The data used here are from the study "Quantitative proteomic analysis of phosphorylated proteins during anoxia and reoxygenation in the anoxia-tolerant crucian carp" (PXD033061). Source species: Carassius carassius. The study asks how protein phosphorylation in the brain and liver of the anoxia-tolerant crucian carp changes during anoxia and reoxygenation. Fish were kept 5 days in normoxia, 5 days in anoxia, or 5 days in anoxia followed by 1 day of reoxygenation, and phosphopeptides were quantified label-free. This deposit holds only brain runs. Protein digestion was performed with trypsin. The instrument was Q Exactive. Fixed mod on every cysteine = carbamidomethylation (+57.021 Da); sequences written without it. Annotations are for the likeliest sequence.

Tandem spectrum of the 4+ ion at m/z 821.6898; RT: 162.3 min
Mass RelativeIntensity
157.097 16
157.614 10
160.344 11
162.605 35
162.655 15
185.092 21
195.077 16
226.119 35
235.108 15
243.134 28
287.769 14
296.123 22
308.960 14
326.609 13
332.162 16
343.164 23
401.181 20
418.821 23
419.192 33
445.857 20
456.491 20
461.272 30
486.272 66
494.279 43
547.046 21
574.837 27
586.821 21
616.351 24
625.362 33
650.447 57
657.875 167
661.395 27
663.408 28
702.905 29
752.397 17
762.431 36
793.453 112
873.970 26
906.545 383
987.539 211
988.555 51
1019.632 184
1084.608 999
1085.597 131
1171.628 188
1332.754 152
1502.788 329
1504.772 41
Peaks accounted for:
m/z 461.272: y4
m/z 661.395: y6 +TV
m/z 762.431: y7 +T
m/z 987.539: y9 +PQ
m/z 494.279: y9 2+
m/z 1084.608: y10 +P
m/z 1171.628: y11 +S
m/z 1502.788: y14 +PSF
m/z 486.272: b4
m/z 793.453: b7 +PPL
m/z 906.545: b8 +I
m/z 1019.632: b9 +L
m/z 1332.754: b12-H2O
m/z 157.097: internal PS-CO
m/z 185.092: internal PS
m/z 226.119: internal PQ
m/z 235.108: internal SF
m/z 243.134: internal LE
m/z 332.162: internal PSF
m/z 419.192: internal PSFS
m/z 663.408: internal PPLILE
ID: LPQFPPLILETTASATTPSFSPPQTTVTNVK [highly likely]
Chemical formula: C150H239N35O47
Monoisotopic mass: 3282.7388 Da
Error: -2.6 ppm
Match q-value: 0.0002